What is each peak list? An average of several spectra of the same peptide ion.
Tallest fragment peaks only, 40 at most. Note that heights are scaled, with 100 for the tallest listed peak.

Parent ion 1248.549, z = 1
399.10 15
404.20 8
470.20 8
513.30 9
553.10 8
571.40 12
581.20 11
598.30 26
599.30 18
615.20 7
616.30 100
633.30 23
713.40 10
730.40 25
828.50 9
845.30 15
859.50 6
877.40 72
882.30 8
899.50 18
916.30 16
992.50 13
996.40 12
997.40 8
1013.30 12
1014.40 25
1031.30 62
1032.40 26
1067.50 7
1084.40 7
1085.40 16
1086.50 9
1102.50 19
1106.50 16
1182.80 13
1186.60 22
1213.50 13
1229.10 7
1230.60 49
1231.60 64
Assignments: 404.20 y4, 616.30 y6, 877.40 y8, 992.50 y9, 1106.50 y10, 633.30 b6, 845.30 b8, 916.30 b9, 1031.30 b10, 1102.50 b11, 598.30 y6-H2O, 615.20 b6-H2O, 1084.40 b11-H2O, 730.40 y7 or b7, 1230.60 precursor-H2O, 1231.60 precursor-NH3, 1032.40 b10 isotope
Peptide call: AANDFNPDADAK
How sure: secure, 99%
Close rivals: n/a
Modified residues: none
Elemental formula: C52H77N15O21
Intensity explained: 67%
Taxon: Rattus norvegicus

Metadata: Taxon: Rattus norvegicus. Acquired with CID fragmentation. The fragment scans are low resolution (about ±0.5 m/z).